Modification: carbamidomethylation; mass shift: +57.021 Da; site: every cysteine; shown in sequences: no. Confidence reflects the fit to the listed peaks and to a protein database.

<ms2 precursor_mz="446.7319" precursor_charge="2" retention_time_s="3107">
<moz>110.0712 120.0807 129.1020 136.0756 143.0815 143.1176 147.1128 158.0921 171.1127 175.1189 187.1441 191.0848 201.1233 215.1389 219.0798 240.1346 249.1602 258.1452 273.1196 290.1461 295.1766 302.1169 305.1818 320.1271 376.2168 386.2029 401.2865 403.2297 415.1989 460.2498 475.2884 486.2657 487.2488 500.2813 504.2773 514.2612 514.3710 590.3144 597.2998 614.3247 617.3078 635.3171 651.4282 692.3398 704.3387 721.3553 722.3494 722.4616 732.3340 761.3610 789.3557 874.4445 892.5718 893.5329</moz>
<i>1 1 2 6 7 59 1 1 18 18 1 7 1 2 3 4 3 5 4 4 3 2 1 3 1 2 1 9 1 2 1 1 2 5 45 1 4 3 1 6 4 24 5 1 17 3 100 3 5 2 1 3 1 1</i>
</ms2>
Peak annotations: 175.1189 (y1); 290.1461 (y2); 403.2297 (y3); 504.2773 (y4); 635.3171 (y5); 722.3494 (y6); 171.1127 (b2); 258.1452 (b3); 158.0921 (y1-NH3); 273.1196 (y2-NH3); 386.2029 (y3-NH3); 486.2657 (y4-H2O); 487.2488 (y4-NH3); 617.3078 (y5-H2O); 704.3387 (y6-H2O); 240.1346 (b3-H2O); 143.1176 (a2); 187.1441 (TL-CO internal); 191.0848 (SM-CO internal); 201.1233 (LS internal); 215.1389 (TL internal); 219.0798 (SM internal); 302.1169 (SMT-H2O internal); 320.1271 (SMT internal)
Proposed peptides:
* GLSMTLDR 99%
Modifications: none | Chemical formula: C36H65N11O13S | Precursor error: +0.9 ppm | Matched intensity: 82% | Neutral mass: 891.449 Da

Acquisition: Protease for the digest: trypsin. Spectra from Orbitrap Exploris 480.